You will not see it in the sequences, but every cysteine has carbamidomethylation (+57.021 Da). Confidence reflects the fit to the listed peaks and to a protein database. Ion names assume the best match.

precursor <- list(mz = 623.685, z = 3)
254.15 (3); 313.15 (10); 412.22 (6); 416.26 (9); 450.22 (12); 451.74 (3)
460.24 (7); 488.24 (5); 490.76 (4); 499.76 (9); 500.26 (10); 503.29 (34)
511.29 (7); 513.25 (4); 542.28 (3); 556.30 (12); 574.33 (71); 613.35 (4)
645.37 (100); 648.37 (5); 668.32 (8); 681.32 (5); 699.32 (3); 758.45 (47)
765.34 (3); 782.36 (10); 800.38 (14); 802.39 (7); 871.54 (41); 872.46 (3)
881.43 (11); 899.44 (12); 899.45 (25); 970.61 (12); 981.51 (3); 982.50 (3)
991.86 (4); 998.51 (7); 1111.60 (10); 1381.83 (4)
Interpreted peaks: y3 at 416.26, y4 at 503.29, y5 at 574.33, y6 at 645.37, y7 at 758.45, y8 at 871.54, y9 at 970.61, b5 at 488.24, b8 at 800.38, b9 at 899.45, b10 at 998.51, b11 at 1111.60, b7-H2O at 668.32, b9-H2O at 881.43, a5 at 460.24, internal-PTN at 313.15, internal-PTNV at 412.22, internal-PTNVV at 511.29
Peptide: LSADTPTNVVLLAASIQR [almost certain, 99%]
Modified residues: none; Monoisotopic mass: 1868.0367 Da; Intensity explained: 77%; Protein: Potassium binding protein Kbp (CCNA_02779, A0A0H3C9Z0); Protein positions: 15-32; Taxon: Caulobacter vibrioides; Precursor neutral mass: 1868.033 Da; Order taken from the database: L1-T5, P6-N8, I16-R18

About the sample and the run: Species of origin: Caulobacter vibrioides NA1000. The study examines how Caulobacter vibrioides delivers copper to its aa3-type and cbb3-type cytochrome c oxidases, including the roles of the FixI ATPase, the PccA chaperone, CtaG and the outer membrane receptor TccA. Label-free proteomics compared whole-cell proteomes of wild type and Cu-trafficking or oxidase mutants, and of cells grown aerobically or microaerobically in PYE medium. Sample conditions: strain: NA1000; material: whole cells. Peptides were generated by digestion with trypsin. Instrument | timsTOF Pro.